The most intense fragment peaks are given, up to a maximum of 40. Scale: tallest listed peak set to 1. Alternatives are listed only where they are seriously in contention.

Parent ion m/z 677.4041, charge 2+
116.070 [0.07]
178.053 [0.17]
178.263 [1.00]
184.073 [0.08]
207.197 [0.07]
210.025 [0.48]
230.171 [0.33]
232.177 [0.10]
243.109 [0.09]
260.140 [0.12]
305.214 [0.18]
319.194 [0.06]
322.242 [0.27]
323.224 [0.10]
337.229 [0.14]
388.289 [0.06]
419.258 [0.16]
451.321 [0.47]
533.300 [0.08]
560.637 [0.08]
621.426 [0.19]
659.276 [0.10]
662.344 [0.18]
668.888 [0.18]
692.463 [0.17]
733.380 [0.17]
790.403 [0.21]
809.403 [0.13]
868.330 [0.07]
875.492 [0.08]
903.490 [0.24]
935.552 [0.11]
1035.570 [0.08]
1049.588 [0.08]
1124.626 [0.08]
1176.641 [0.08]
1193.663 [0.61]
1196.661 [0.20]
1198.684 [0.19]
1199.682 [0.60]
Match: [TMTpro]-NNEAGIK[TMTpro]
Estimated confidence: 0.99
Mods: a TMTpro tag on the N-terminus and a TMTpro tag on K7; Chemical formula: C46[13C]14H102N12[15N]4O18; Monoisotopic mass: 1352.7909 Da; Intensity explained: 31%; Bond coverage: 6 of 6; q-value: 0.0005; Protein match: Protein phosphatase 1 regulatory subunit 3A (Ppp1r3a, Q99MR9); Taxon: Mus musculus; Precursor neutral mass: 1352.794 Da; Order not shown by the fragments: none
Peaks accounted for: 305.21 cleaved tag; 419.26 b1; 451.32 y1; 533.30 b2; 621.43 y3; 662.34 b3; 668.89 precursor-NH3++; 692.46 y4; 733.38 b4; 790.40 b5; 875.49 a6; 903.49 b6; 935.55 y6

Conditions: This one is from Mus musculus. Experimental condition: material: heart. Protease used: trypsin. Tandem mass spectra were obtained on Orbitrap Fusion Lumos by means of HCD fragmentation.